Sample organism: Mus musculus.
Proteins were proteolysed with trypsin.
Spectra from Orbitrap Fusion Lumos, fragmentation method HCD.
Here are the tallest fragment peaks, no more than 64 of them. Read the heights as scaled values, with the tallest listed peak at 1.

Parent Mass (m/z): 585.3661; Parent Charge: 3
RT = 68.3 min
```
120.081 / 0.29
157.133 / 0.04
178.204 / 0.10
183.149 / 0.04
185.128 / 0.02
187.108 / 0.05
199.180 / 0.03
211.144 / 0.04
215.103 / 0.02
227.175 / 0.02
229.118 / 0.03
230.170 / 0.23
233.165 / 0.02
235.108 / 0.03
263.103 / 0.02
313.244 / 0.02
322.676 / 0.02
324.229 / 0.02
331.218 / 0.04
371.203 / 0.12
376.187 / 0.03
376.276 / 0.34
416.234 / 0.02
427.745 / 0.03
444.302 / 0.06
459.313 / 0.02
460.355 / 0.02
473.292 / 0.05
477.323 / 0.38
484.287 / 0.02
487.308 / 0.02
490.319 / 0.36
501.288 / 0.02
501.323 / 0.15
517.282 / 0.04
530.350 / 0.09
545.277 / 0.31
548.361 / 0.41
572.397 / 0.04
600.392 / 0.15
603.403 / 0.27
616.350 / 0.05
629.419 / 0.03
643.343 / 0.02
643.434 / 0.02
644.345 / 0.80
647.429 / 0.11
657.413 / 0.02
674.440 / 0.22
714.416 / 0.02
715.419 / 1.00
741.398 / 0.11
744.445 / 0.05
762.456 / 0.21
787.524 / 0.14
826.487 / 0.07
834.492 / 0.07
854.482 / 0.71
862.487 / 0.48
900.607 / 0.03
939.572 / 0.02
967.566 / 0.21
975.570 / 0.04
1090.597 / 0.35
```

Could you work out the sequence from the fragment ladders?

The uncharged mass of the precursor at m/z 585.3661 (3+) is 1753.076 Da.

Reading from the C-terminal end, the y series starts at water plus a proton (19.018):
y1 376.276: +357.258 = K(+229.16)
y2 490.319: +114.043 = N
y3 603.403: +113.084 = L/I
y4 674.440: +71.037 = A
y5 787.524: +113.084 = L/I
y6 900.607: +113.083 = L/I
MH+ exceeds the last y ion by 853.48, corresponding to a stretch of undetermined residues

Starting from a proton (1.007), the b series reads from the N-terminus:
b? 416.234: +415.227 = a gap, perhaps W, or A + D, or E + G, after taking off the terminal +229.16
b? 545.277: +129.043 = E
b? 644.345: +99.068 = V
b? 741.398: +97.053 = P
b? 854.482: +113.084 = L/I
b? 967.566: +113.084 = L/I

Combined: <415.227>EVPLLLALNK[+229.1629]. These steps give only the mass of each gap. Leu and Ile weigh the same, so both are written L.

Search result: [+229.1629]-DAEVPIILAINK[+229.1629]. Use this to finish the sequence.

The gap of 415.227 is [+229.1629]-DA, calculated 415.227.
The peptide's calculated mass is 1753.076 Da.

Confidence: 0.99
Fragment annotation: 157.133 (int. LA-CO) | 183.149 (int. PI-CO) | 185.128 (int. LA) | 199.180 (int. II-CO) | 211.144 (int. PI) | 227.175 (int. II) | 229.118 (int. EV) | 230.170 (cleaved tag) | 324.229 (int. PII) | 376.276 (y1+) | 416.234 (b2+) | 473.292 (y2-NH3+) | 490.319 (y2+) | 517.282 (a3+) | 545.277 (b3+) | 603.403 (y3+) | 616.350 (a4+) | 644.345 (b4+) | 657.413 (y4-NH3+) | 674.440 (y4+) | 741.398 (b5+) | 787.524 (y5+) | 826.487 (a6+) | 854.482 (b6+) | 900.607 (y6+) | 939.572 (a7+) | 967.566 (b7+)